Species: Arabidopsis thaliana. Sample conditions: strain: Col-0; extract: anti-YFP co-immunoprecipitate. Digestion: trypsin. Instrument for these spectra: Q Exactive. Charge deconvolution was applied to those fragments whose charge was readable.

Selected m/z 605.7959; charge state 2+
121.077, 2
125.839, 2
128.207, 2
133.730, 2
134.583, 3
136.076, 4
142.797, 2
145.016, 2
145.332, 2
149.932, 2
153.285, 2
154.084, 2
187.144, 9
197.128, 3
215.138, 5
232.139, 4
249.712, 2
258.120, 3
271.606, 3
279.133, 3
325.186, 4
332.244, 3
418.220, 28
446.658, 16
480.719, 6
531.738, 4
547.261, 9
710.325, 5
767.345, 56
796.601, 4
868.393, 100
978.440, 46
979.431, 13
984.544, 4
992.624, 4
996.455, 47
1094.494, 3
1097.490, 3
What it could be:
1. LTQTGYEWGR [near certain, 99%]
Mods: none
Calculated monoisotopic mass: 1209.5778 Da
Precursor mass error: -0.5 ppm
Cleavages seen: 8 of 9
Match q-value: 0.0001
Observed mass: 1209.577 Da
Fragment annotation:
121.077, 2 = none
125.839, 2 = none
128.207, 2 = none
133.730, 2 = none
134.583, 3 = none
136.076, 4 = imm Y
142.797, 2 = none
145.016, 2 = none
145.332, 2 = none
149.932, 2 = none
153.285, 2 = none
154.084, 2 = none
187.144, 9 = a2
197.128, 3 = b2-H2O
215.138, 5 = b2
232.139, 4 = y2
249.712, 2 = none
258.120, 3 = none
271.606, 3 = none
279.133, 3 = none
325.186, 4 = b3-H2O
332.244, 3 = none
418.220, 28 = y3
446.658, 16 = none
480.719, 6 = none
531.738, 4 = none
547.261, 9 = y4
710.325, 5 = y5
767.345, 56 = y6
796.601, 4 = none
868.393, 100 = y7
978.440, 46 = y8-H2O
979.431, 13 = y8-NH3
984.544, 4 = none
992.624, 4 = none
996.455, 47 = y8
1094.494, 3 = none
1097.490, 3 = y9